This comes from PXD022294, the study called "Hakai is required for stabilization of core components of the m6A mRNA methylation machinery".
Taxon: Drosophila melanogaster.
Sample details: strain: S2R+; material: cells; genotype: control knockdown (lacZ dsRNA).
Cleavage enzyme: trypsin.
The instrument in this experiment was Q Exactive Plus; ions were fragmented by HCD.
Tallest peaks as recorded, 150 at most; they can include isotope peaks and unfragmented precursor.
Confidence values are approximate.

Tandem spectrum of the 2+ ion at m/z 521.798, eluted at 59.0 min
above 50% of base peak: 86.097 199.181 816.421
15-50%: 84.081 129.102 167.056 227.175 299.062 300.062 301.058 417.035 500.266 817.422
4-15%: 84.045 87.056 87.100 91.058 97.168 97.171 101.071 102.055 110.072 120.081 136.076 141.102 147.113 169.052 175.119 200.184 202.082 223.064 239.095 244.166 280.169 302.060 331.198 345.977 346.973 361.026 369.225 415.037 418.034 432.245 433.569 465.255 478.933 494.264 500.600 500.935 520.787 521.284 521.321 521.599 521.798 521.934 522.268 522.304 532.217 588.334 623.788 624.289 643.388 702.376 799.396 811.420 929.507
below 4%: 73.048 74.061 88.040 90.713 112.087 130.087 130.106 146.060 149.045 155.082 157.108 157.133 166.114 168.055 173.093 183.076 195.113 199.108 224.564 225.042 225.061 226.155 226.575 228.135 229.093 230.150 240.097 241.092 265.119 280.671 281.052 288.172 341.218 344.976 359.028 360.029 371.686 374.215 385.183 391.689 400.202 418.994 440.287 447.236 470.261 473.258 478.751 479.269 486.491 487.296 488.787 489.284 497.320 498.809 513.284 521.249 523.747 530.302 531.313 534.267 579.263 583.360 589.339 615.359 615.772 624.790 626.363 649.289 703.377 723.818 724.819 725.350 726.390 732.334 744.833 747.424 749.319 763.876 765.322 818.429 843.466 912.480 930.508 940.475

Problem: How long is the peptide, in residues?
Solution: 10 amino acid residues.

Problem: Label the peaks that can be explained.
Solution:
147.113 y1
244.166 y2
331.198 y3
432.245 y4
531.313 y5
588.334 y6
702.376 y7
816.421 y8
929.507 y9
465.255 y9++
227.175 b2
341.218 b3
129.102 y1-H2O
130.087 y1-NH3
226.155 y2-H2O
799.396 y8-NH3
400.202 y8-NH3++
912.480 y9-NH3
199.181 a2
513.284 parent-NH3++
521.798 parent++
385.183 internal-NNGV
74.061 immonium T
84.081 immonium K-NH3
86.097 immonium L/I
87.056 immonium N
87.100 immonium L/I M+1
130.106 y1-H2O M+1
200.184 a2 M+1
589.339 y6 M+1
703.377 y7 M+1
817.422 y8 M+1
818.429 y8 M+2
930.508 y9 M+1

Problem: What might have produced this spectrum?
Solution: LLNNGVTSPK [almost certain, 99%]

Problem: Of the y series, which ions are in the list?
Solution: y1, y2, y3, y4, y5, y6, y7, y8 and y9.

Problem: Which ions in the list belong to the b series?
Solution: b2 and b3.

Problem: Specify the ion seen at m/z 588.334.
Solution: The peak at m/z 588.334 is y6: the last 6 residues (GVTSPK), charge 1+.

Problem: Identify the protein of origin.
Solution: Dynein heavy chain, cytoplasmic (Dhc64C, P37276), residues 1814 to 1823.